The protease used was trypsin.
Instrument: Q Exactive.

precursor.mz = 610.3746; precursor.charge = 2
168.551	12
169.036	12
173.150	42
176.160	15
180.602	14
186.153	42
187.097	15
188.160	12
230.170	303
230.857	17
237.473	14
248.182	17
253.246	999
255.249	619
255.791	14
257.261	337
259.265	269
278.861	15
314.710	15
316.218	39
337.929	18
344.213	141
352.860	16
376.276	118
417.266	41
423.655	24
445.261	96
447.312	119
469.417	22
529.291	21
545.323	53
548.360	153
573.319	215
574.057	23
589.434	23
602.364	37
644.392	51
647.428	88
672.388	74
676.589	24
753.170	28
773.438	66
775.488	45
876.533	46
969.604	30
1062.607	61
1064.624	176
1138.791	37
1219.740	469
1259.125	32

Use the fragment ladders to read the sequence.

At charge 2+, a precursor m/z of 610.3746 gives a neutral mass of 1218.735 Da.

y ladder from the C-terminus, baseline water + proton = 19.018:
y1 376.276: +357.258 = K(+229.16)
y2 447.312: +71.036 = A
y3 548.360: +101.048 = T
y4 647.428: +99.068 = V
y5 775.488: +128.060 = Q
y6 876.533: +101.045 = T
Interval from the last y ion to the full peptide (MH+): 343.21 = N with the terminal +229.16

b series, N-terminal residue first, counted from a proton (1.007):
b1 344.213: +343.206 = N with the terminal +229.16
b2 445.261: +101.048 = T
b3 573.319: +128.058 = Q
b4 672.388: +99.069 = V
b5 773.438: +101.050 = T
Taking water and the last b ion from MH+ leaves 428.29 = a gap that fits A + K(+229.16) (order open)

The match is [TMT6plex]-NTQVTAK[TMT6plex] (calculated mass 1218.734 Da).

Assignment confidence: 99%
Peak annotations: 230.170 tag ion | 316.218 a1 | 344.213 b1 | 376.276 y1 | 417.266 a2 | 445.261 b2 | 447.312 y2 | 545.323 a3 | 548.360 y3 | 573.319 b3 | 644.392 a4 | 647.428 y4 | 672.388 b4 | 773.438 b5 | 775.488 y5 | 876.533 y6 | 1219.740 parent